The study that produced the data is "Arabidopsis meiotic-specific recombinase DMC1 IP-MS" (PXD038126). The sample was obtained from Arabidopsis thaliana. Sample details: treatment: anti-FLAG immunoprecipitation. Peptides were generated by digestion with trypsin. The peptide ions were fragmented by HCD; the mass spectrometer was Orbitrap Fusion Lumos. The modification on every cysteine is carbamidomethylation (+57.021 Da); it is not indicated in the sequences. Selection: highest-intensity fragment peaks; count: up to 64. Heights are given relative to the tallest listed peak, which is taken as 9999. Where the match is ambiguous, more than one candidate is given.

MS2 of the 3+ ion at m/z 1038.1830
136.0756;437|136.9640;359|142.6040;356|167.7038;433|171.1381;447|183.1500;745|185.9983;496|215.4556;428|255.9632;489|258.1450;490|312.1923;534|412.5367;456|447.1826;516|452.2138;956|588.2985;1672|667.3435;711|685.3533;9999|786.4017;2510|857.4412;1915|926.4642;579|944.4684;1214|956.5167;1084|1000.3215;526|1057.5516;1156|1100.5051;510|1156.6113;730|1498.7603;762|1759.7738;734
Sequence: ISGVSAEGSGVIVEGSSPITEEAVATPPAADSK (90%)
Modifications: none | Calculated mass: 3111.5459 Da | Precursor mass error: -6.0 ppm | Intensity explained: 75% | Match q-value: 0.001 | Neutral mass: 3111.527 Da | Residues whose order the peaks leave open: I1-G3, V4-V11, E14-A23, P28-K33
Marked peaks:
* 588.2985 = y6
* 685.3533 = y7
* 786.4017 = y8
* 857.4412 = y9
* 956.5167 = y10
* 258.1450 = b3
* 944.4684 = b11
* 1057.5516 = b12
* 1156.6113 = b13
* 667.3435 = y7-18
* 926.4642 = b11-18
* 312.1923 = int PIT
* 452.2138 = int PPAAD